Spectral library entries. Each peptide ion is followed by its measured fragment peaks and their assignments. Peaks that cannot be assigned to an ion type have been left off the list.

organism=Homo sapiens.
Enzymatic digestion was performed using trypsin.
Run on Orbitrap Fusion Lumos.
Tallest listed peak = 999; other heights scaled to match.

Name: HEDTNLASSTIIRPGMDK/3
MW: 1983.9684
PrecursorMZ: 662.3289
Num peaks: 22
239.114 191 a2
267.109 415 b2
355.658 189 b6²⁺
382.133 123 b3
391.178 235 b7²⁺
434.694 142 b8²⁺
547.256 354 y5
597.227 999 b5
602.824 116 y11²⁺
703.356 238 y6
710.309 613 b6
781.350 195 b7
816.437 662 y7
850.377 168 b8-H2O
868.374 177 b8
924.455 116 y17²⁺
929.520 374 y8
1030.572 319 y9
1038.458 124 b10-H2O
1117.601 353 y10
1204.629 773 y11
1275.677 184 y12
Match probability: 99%